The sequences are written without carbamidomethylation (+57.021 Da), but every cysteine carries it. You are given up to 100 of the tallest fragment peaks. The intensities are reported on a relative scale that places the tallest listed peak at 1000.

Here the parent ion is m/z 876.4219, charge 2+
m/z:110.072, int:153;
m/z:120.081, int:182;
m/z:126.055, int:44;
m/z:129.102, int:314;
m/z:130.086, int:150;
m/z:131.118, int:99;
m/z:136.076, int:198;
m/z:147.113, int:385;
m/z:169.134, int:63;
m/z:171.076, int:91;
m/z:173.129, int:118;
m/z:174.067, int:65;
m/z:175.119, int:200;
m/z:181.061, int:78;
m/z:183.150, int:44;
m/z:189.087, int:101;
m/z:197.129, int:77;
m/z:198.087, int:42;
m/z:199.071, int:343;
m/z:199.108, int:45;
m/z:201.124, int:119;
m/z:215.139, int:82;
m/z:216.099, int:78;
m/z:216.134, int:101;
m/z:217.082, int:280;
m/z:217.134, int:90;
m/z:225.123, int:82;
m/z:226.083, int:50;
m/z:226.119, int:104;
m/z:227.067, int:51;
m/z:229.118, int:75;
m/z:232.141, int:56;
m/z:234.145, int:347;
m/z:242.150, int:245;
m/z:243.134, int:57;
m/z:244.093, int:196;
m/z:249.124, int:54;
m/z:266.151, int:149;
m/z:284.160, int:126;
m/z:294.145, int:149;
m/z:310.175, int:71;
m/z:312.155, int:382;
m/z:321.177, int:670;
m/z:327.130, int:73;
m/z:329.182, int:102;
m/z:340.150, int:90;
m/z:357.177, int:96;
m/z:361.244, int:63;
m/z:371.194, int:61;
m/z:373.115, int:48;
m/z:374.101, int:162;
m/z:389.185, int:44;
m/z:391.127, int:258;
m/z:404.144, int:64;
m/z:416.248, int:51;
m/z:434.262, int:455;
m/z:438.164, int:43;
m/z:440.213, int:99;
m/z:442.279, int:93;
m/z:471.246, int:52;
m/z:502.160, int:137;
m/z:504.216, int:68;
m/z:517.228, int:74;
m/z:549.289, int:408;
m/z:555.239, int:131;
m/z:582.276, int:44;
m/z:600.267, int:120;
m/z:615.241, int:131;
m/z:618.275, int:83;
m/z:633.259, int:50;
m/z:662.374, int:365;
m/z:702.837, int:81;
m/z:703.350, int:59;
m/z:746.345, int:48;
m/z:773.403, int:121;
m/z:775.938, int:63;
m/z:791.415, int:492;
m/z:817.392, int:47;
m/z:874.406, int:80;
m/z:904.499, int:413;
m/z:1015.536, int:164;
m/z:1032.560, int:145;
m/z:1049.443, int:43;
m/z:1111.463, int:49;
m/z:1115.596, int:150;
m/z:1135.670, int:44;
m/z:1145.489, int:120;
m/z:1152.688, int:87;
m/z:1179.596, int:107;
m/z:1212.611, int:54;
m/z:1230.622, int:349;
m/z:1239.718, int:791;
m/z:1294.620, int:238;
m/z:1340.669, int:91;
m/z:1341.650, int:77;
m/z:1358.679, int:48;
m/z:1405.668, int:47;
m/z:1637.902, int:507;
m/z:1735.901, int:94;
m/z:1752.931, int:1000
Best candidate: ESIQDM[Oxidation]QLELDLSSK - 0.99
Chemical formula: C72H122N18O30S
Intensity explained: 49%
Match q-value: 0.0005
Neutral mass: 1750.829 Da
Stretches of unproven order: E1-S2, I3-Q4
Marked peaks: 321.177 -> y3; 791.415 -> y7; 434.262 -> y4; 904.499 -> y8; 549.289 -> y5; 147.113 -> y1; 312.155 -> b3-H2O; 662.374 -> y6; 1230.622 -> y11-CH4SO; 234.145 -> y2; 199.071 -> b2-H2O; 129.102 -> y1-H2O; 217.082 -> b2; 391.127 -> int(QDM[Oxidation]); 1294.620 -> y11; 1015.536 -> y9-NH3; 1115.596 -> y10-CH4SO; 130.086 -> y1-NH3; 1032.560 -> y9; 555.239 -> b5-H2O; 773.403 -> y7-H2O; 1179.596 -> y10; 329.182 -> int(SIQ); 189.087 -> a2; 216.134 -> y2-H2O; 440.213 -> b4-H2O; 357.177 -> int(IQD); 702.837 -> y12-H2O 2+; 504.216 -> int(IQDM[Oxidation]); 371.194 -> int(QLE); 471.246 -> int(LELD); 416.248 -> y4-H2O; 1358.679 -> y12-CH4SO; 389.185 -> int(M[Oxidation]QL)

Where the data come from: Organisms in this study: Spodoptera frugiperda and Trichoplusia ni. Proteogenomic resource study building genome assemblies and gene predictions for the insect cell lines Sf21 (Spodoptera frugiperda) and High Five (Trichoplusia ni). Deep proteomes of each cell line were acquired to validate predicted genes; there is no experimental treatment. Conditions of this sample: strain: Sf21; material: cells; extract: tryptic peptides, high pH reversed-phase prefractionated; method: MaxQuant Andromeda peak list, HCD FTMS. Digestion: trypsin. Fragments with a clear isotope pattern were recalculated as singly charged ions.